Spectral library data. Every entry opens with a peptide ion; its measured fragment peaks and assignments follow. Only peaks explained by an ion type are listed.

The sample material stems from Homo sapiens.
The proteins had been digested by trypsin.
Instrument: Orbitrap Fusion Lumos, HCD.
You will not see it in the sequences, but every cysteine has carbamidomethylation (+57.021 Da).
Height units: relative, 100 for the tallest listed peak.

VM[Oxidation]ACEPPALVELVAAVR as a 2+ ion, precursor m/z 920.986
```
1234.753, 100 [y12]
617.880, 33 [y12++]
247.111, 27 [b2]
1137.701, 19 [y11]
318.148, 19 [b3]
1363.798, 13 [y13]
1594.865, 12 [y15]
856.526, 9 [y8]
757.458, 9 [y7]
1523.824, 8 [y14]
175.119, 7 [y1]
969.611, 7 [y9]
628.415, 7 [y6]
416.262, 7 [y4]
361.118, 5 [internal ACE]
478.179, 5 [b4]
232.075, 5 [internal AC]
290.081, 4 [internal CE]
607.223, 4 [b5]
1040.650, 4 [y10]
169.097, 4 [internal PA]
543.224, 4 [b5-CH4SO]
379.111, 4 [internal M[Oxidation]AC]
266.150, 4 [internal PPA]
219.080, 4 [internal M[Oxidation]A]
515.331, 4 [y5]
508.153, 4 [internal M[Oxidation]ACE]
478.302, 3 [internal PPALV]
1217.737, 3 [y12-NH3]
379.235, 3 [internal PPAL]
1345.790, 3 [y13-H2O]
183.113, 3 [b2-CH4SO]
195.113, 3 [internal PP]
450.184, 3 [a4]
254.150, 3 [b3-CH4SO]
345.225, 2 [y3]
569.355, 2 [y11++]
1216.745, 2 [y12-H2O]
579.227, 2 [a5]
387.134, 2 [internal CEP]
133.043, 2 [C(cam) immonium]
282.181, 2 [internal PAL]
141.102, 2 [internal PA-CO]
274.188, 2 [y2]
```
ID confidence: high, 99%